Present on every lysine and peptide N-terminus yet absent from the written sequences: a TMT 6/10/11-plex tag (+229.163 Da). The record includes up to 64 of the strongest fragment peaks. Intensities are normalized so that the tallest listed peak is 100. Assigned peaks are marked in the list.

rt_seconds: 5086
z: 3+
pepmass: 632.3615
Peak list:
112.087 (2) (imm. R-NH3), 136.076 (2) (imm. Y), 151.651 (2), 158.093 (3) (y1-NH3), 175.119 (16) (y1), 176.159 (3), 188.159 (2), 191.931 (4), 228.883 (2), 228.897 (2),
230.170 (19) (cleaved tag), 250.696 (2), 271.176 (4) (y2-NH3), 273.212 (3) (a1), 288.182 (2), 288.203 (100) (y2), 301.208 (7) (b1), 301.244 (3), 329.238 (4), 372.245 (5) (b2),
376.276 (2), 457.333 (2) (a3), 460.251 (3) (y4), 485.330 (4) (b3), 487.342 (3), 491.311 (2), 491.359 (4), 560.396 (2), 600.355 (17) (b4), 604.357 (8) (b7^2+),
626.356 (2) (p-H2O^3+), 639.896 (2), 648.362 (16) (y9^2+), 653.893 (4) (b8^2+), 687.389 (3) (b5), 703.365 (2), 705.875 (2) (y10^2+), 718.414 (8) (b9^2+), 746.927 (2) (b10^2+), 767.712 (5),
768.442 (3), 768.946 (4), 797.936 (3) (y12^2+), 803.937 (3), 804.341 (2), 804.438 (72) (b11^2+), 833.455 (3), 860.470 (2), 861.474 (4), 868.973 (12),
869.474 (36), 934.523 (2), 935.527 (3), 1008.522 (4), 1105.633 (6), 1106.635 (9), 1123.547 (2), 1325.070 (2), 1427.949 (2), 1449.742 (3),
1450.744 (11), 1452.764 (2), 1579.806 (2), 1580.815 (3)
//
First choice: AALDSYKVEGDLR (very high, 99%)
Chemical formula: C78[13C]8H141N19[15N]2O26
Calculated mass: 1894.0566 Da
Share of listed intensity explained: 64%
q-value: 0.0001
Taxon: Lacticaseibacillus rhamnosus
Observed mass: 1894.063 Da
Residues the ladder does not order: Y6-K7

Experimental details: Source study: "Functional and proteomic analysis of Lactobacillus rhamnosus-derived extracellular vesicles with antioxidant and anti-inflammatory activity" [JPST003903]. Source species: Lacticaseibacillus rhamnosus. Recorded for this sample: strain: BS-Pro-8 (KCTC 15876BP); material: bacterial vesicles (extracellular vesicles and cell-derived vesicles, pooled); method: TMT 6-plex, nano-LC C18, Orbitrap Exploris 480; tmt channels: extracellular vesicles and cell-derived vesicles. Protease for the digest: trypsin. Precursor fragmentation: HCD.